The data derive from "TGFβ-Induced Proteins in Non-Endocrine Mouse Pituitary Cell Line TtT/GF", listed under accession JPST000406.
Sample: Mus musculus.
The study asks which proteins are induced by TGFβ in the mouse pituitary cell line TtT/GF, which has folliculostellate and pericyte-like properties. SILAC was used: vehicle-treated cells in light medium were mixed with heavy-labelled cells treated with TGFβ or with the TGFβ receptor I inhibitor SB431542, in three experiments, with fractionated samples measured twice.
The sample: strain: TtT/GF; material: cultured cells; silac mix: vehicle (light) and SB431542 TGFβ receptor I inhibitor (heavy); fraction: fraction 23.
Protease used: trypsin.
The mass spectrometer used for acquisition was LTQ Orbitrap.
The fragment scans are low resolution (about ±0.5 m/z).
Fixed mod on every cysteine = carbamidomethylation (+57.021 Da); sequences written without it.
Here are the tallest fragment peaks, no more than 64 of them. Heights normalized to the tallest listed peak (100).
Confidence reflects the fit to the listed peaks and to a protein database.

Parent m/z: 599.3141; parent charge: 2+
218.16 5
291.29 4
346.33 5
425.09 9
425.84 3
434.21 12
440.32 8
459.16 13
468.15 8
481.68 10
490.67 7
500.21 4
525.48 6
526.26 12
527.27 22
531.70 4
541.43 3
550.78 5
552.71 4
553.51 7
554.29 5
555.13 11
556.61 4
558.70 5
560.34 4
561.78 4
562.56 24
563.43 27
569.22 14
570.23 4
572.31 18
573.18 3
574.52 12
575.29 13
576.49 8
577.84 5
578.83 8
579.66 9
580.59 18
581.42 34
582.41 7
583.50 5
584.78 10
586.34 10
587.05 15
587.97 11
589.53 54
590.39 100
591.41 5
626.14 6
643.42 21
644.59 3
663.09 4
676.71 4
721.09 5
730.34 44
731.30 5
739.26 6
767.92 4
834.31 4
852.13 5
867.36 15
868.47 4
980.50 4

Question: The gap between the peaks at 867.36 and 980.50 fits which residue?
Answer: The spacing comes out at 113.14. That corresponds to leucine or isoleucine (L/I), residue mass 113.08.

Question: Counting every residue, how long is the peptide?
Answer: The peptide has 11 residues.

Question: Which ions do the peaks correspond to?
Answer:
ion	m/z
y4	459.16
y5 +I	572.31
y6 +A	643.42
y7 +S	730.34
y8 +H	867.36
y8²⁺	434.21
y9 +L	980.50
y9²⁺	490.67
b4	468.15
b5 +S	555.13
b6 +A	626.14
b7 +I	739.26
y9-H2O²⁺	481.68
b8-H2O	834.31
parent-H2O²⁺	590.39
y5 iso1	573.18
y6 iso1	644.59
y7 iso1	731.30
y8 iso1	868.47

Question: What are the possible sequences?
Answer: GCLHSAILNGR
Assignment confidence: high

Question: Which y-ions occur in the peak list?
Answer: y4, y5, y6, y7, y8 and y9.